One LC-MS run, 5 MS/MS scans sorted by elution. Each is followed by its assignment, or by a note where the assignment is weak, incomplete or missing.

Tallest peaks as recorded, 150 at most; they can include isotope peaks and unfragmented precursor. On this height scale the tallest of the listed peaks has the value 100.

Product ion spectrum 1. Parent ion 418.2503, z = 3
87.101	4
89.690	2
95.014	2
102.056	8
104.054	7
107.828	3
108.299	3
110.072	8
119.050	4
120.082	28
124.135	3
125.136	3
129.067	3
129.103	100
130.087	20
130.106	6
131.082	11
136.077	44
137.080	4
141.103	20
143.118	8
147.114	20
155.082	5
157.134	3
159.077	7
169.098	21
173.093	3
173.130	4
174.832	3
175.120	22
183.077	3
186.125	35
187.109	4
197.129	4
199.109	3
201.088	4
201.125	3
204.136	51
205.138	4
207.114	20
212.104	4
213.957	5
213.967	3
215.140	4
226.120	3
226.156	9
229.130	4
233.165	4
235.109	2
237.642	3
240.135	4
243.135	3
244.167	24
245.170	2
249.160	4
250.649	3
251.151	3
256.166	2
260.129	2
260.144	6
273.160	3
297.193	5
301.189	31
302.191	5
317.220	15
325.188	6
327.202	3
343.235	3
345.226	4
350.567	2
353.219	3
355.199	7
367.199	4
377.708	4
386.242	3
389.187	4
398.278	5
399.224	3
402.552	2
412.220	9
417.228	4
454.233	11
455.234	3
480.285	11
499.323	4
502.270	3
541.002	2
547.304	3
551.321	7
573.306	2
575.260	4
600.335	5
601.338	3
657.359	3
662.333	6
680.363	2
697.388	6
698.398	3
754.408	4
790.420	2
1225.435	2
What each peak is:
y1 +K: 147.114
y2 +P: 244.167
y5 +GLE(cam): 600.335
y6 +G: 657.359
y7 +P: 754.408
y7 2+: 377.708
b2 +TG: 159.077
b4 +VK: 386.242
b5 +L: 499.323
b7 2+ +PG: 327.202
y1-H2O: 129.103
y1-NH3: 130.087
y2-H2O: 226.156
y3-H2O: 412.220
b3-H2O: 240.135
a2: 131.082
y1-H2O isotope: 130.106
y2 isotope: 245.170
y5 isotope: 601.338
Peptide: TGVKLPGGLE(cam)PK 0.70
Precursor neutral mass: 1251.729 Da

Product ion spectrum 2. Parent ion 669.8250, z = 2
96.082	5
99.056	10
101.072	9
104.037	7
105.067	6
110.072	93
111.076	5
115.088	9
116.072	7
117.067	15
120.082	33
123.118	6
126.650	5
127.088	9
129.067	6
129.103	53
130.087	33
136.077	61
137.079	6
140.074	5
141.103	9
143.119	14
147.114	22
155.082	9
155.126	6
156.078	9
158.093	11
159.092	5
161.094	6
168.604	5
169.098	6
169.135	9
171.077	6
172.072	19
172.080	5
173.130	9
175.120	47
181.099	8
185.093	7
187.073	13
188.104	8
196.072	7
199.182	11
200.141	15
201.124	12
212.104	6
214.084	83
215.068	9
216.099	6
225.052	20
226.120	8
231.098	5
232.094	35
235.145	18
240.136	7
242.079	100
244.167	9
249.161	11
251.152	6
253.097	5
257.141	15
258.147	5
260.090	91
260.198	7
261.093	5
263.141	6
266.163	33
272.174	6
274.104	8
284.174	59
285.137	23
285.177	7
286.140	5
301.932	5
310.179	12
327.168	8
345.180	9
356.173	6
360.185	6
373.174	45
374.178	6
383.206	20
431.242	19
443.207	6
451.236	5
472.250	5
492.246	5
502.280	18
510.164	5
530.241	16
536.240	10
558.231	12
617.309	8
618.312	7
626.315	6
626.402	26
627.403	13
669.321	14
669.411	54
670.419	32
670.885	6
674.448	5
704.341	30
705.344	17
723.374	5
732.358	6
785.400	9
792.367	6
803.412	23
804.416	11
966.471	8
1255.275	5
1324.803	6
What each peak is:
y1 +K: 147.114
y2 +H: 284.174
y3 +F: 431.242
y4 +A: 502.280
y5 +D: 617.309
y6 +S: 704.341
y7 +V: 803.412
y8 +Y: 966.471
b2 +(cam)-SD: 260.090
b3 +L: 373.174
b4 +Y: 536.240
y1-H2O: 129.103
y1-NH3: 130.087
y2-H2O: 266.163
y7-H2O: 785.400
b2-H2O: 242.079
a1: 117.067
a2: 232.094
a3: 345.180
int. DA: 187.073
int. YV-CO: 235.145
int. FH-CO: 257.141
int. YV: 263.141
int. SDA: 274.104
int. FH: 285.137
int. AFH: 356.173
imm H: 110.072
imm F: 120.082
imm Y: 136.077
imm H isotope: 111.076
imm Y isotope: 137.079
int. FH-CO isotope: 258.147
b2 isotope: 261.093
y2 isotope: 285.177
int. FH isotope: 286.140
b3 isotope: 374.178
y5 isotope: 618.312
y6 isotope: 705.344
y7 isotope: 804.416
Peptide: (cam)-SDLYVSDAFHK 0.60; alternatively SD(cam)LYVSDAFHK 0.15
Precursor neutral mass: 1337.635 Da

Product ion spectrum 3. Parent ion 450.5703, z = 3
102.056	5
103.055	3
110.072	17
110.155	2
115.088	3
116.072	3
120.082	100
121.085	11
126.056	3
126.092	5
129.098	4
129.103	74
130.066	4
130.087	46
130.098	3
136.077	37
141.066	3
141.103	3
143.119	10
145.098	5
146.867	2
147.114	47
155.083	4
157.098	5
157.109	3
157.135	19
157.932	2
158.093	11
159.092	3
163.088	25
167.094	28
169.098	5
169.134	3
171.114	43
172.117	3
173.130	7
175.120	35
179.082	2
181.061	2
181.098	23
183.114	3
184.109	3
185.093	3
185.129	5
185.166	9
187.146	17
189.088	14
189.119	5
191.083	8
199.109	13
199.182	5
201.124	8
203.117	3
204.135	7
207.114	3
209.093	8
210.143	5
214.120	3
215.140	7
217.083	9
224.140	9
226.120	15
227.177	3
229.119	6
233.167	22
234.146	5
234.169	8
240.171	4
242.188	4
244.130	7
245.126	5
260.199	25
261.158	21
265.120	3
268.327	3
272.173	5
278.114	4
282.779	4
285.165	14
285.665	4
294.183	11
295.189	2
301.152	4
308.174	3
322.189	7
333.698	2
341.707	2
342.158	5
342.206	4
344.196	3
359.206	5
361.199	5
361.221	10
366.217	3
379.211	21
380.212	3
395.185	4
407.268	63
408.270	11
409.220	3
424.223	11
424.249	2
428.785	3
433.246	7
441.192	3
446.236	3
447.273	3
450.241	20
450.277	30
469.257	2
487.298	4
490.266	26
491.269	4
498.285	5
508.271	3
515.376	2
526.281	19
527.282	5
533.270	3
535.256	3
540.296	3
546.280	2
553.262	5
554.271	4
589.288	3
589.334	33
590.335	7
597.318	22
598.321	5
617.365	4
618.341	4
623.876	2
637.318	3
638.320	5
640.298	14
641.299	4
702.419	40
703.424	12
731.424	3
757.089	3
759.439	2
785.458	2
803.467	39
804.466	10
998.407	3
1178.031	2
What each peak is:
y1 +K: 147.114
y2 +N: 261.158
y3 +Y: 424.223
y4 +E: 553.262
y5 +S: 640.298
b2 +AL: 185.129
b3 +H(cam): 379.211
b4 +F: 526.281
b5 +A: 597.318
y1-H2O: 129.103
y1-NH3: 130.087
y2-NH3: 244.130
y4-H2O: 535.256
b3-H2O: 361.199
b4-H2O: 508.271
a2: 157.135
a4: 498.285
imm E: 102.056
imm H: 110.072
imm F: 120.082
imm Y: 136.077
imm F isotope: 121.085
b3 isotope: 380.212
b4 isotope: 527.282
b5 isotope: 598.321
y5 isotope: 641.299
Peptide: ALH(cam)FAISEYNK 0.65; alternatively (cam)-ALHFAISEYNK 0.10
Precursor neutral mass: 1348.689 Da

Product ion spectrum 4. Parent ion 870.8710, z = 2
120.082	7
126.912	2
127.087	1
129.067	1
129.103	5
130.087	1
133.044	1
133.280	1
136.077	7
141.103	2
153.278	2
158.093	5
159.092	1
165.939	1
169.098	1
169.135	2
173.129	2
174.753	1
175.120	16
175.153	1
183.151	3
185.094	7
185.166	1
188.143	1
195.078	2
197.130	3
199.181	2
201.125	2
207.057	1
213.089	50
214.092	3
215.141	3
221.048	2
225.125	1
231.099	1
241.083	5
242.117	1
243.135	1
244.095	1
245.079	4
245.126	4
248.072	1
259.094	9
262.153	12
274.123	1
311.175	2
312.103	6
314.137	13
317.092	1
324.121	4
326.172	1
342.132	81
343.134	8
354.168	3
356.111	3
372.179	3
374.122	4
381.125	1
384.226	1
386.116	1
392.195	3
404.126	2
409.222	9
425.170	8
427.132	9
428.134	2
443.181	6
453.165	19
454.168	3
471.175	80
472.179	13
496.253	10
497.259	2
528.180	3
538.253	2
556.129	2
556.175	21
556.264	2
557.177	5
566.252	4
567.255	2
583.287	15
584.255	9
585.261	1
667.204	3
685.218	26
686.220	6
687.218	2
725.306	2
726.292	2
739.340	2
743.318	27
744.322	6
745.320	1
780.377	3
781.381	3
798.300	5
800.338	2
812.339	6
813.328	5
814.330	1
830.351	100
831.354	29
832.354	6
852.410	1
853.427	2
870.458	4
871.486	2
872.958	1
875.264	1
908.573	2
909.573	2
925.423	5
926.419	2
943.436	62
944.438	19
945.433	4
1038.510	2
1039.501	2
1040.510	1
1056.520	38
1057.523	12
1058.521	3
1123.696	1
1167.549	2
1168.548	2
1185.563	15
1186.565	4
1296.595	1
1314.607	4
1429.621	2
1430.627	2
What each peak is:
y1 +R: 175.120
y2 +S: 262.153
y3 +F: 409.222
y4 +S: 496.253
y5 +S: 583.287
y6 +C(cam): 743.318
y7 +S: 830.351
y8 +L: 943.436
y9 +L: 1056.520
y10 +E: 1185.563
y11 +E: 1314.607
b3 +C(pyrocam)AP: 312.103
b4 +D: 427.132
b5 +E: 556.175
b6 +E: 685.218
b7 +L: 798.300
y1-NH3: 158.093
y2-NH3: 245.126
y3-NH3: 392.195
y6-H2O: 725.306
y6-NH3: 726.292
y7-H2O: 812.339
y7-NH3: 813.328
y8-H2O: 925.423
y9-H2O: 1038.510
y10-H2O: 1167.549
y11-H2O: 1296.595
b6-H2O: 667.204
a5: 528.180
int. AP-CO: 141.103
int. AP: 169.098
int. LS-CO: 173.129
int. PD-CO: 185.094
int. LS: 201.125
int. PD: 213.089
int. EL-CO: 215.141
int. EL-H2O: 225.125
int. EE-CO: 231.099
int. EE-H2O: 241.083
int. EL: 243.135
int. DE: 245.079
int. SC(cam): 248.072
int. EE: 259.094
int. PDE-H2O: 324.121
int. PDE: 342.132
int. EEL-H2O: 354.168
int. DEE-H2O: 356.111
int. EEL: 372.179
int. DEE: 374.122
int. PDEE: 471.175
imm F: 120.082
imm C(cam): 133.044
int. PD isotope: 214.092
int. PDE isotope: 343.134
b4 isotope: 428.134
int. PDEE isotope: 472.179
y4 isotope: 497.259
b5 isotope: 557.177
b6 isotope: 686.220
b6 2nd isotope: 687.218
y6 isotope: 744.322
y6 2nd isotope: 745.320
y7-NH3 isotope: 814.330
y7 isotope: 831.354
y7 2nd isotope: 832.354
y8-H2O isotope: 926.419
y8 isotope: 944.438
y8 2nd isotope: 945.433
y9 isotope: 1057.523
y9 2nd isotope: 1058.521
y10-H2O isotope: 1168.548
y10 isotope: 1186.565
Peptide: C(pyrocam)APDEELLSC(cam)SSFSR 0.70
Precursor neutral mass: 1739.727 Da

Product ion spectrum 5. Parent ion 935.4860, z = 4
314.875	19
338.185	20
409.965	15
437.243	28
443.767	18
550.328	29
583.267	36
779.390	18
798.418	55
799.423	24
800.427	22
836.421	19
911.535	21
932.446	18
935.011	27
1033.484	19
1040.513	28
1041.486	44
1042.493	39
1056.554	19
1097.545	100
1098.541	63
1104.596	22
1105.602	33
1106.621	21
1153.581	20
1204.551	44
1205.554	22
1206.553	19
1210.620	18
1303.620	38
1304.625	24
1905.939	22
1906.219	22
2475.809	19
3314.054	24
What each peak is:
y2 +YR: 338.185
y6: 798.418
y9 +GNA: 1040.513
y10 +G: 1097.545
y11 +I: 1210.620
b5: 583.267
b7 +PV: 779.390
b9 +FD: 1041.486
b10 +Y: 1204.551
b11 +V: 1303.620
int. PPEL: 437.243
int. PPELI: 550.328
y6 isotope: 799.423
y6 2nd isotope: 800.427
b9 isotope: 1042.493
y10 isotope: 1098.541
b10 isotope: 1205.554
b10 2nd isotope: 1206.553
b11 isotope: 1304.625
Peptide: VSVHC(cam)PVFDYVPPELITLFISNIGGNAPSYIYR with an M+1 precursor 0.55; alternatively VSVHC(cam)PVFDYVPPELITLFISN(deam)IGGNAPSYIYR 0.35
Precursor neutral mass: 3737.915 Da (M+1 peak)

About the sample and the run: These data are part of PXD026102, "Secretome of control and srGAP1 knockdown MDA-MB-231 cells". Origin (species): Homo sapiens. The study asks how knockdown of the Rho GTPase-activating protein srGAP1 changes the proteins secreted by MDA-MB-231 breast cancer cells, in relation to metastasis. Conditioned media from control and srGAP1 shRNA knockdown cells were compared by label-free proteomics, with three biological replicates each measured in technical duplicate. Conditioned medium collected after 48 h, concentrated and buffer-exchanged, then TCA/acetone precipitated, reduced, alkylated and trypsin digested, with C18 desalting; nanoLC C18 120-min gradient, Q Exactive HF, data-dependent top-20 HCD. Sample details: strain: MDA-MB-231; material: conditioned medium (secretome); health: breast cancer; time: 48 h conditioning. Peptides were produced with trypsin as the protease. Acquired on Q Exactive HF.